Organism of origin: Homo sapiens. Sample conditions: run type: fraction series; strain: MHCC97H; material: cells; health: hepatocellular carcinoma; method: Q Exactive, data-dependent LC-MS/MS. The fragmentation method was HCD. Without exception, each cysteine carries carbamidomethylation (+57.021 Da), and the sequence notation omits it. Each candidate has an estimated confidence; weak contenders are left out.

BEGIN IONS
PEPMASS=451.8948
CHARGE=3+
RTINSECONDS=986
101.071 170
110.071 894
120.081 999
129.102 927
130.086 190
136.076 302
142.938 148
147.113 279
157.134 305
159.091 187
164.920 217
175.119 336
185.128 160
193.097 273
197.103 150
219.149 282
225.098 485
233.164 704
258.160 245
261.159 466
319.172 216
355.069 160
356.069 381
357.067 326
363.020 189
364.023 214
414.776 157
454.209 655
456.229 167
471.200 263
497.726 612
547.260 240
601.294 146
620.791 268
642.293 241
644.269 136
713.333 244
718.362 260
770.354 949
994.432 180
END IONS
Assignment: IFVSHGAGEHSGR
How sure: almost certain, 99%
Not ruled out: none close
PTMs: none
Calculated mass: 1352.6585 Da
Share of listed intensity explained: 57%
Protein match: Monoglyceride lipase (MGLL, Q99685)
Measured neutral mass: 1352.663 Da
Assigned peaks:
mz,ion
120.081,imm F
770.354,y8
110.071,imm H
233.164,a2
454.209,y9^2
497.726,y10^2
225.098,internal-SH
261.159,b2
175.119,y1
620.791,y12^2
713.333,y7
642.293,y6
547.260,y11^2
319.172,y3
994.432,y10
456.229,y4
197.103,internal-SH-CO